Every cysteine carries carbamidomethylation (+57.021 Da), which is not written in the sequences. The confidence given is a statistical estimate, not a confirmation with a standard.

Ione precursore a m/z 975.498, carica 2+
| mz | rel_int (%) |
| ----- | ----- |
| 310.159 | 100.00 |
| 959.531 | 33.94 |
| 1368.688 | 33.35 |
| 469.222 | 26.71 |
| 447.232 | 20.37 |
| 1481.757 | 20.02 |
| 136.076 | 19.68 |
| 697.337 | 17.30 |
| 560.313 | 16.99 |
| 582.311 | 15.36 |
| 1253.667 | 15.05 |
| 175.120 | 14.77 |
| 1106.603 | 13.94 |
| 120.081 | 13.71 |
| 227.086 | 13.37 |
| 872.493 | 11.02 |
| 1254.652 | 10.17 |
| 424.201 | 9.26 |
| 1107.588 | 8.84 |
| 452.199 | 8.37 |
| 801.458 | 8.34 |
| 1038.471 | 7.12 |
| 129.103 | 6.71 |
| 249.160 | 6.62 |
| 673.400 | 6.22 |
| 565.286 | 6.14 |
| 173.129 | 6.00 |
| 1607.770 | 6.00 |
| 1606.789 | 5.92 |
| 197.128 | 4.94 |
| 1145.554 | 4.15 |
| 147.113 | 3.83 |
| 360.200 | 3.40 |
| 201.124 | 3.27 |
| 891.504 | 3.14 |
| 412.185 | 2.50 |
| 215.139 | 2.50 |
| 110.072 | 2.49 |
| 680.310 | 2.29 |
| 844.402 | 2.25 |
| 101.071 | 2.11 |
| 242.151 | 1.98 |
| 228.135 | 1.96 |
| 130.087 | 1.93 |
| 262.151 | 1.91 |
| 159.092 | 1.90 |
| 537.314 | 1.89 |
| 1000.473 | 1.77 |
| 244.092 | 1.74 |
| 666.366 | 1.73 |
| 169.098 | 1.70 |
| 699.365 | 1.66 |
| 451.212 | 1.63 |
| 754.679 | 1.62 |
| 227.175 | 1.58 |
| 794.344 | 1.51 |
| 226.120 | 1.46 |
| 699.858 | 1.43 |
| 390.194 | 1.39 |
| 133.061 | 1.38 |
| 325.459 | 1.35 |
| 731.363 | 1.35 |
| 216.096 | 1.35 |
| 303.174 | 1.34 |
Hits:
1. K[+226.0776]NLDFFSAQLLSGGAR 0.90
Modifications: biotinylation on K1
Elemental formula: C87H136N24O25S
Calculated monoisotopic mass: 1948.9829 Da
Explained intensity: 56%
Backbone bonds with an ion: 13 of 15
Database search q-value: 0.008
Source protein: Uncharacterized protein (Tb04.2H8.1330, D6XFL1)
Protein positions: 174-189
Protein's organism: Trypanosoma brucei
Observed mass: 1948.981 Da
Order taken from the database: K1-N2, G14-A15
Assignments: 101.071 immonium Q, 120.081 immonium F, 173.129 int LS-CO, 175.120 y(1), 201.124 int LS, 227.175 int LL, 228.135 int NL, 242.151 int QL, 303.174 y(3), 360.200 y(4), 447.232 y(5), 451.212 b(2)-H2O, 452.199 b(2)-NH3, 469.222 b(2), 560.313 y(6), 565.286 b(3)-NH3, 582.311 b(3), 673.400 y(7), 680.310 b(4)-NH3, 697.337 b(4), 801.458 y(8), 844.402 b(5), 872.493 y(9), 959.531 y(10), 1106.603 y(11), 1253.667 y(12), 1368.688 y(13), 1481.757 y(14)

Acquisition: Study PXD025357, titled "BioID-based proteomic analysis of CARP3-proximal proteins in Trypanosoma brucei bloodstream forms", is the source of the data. Source organism: Trypanosoma brucei. Recorded for this sample: material: cells; time: bloodstream form. Enzyme used for proteolysis: trypsin. What were the spectra measured on? Q Exactive. Processing: isotope clusters collapsed and converted to charge 1; other peaks left as measured.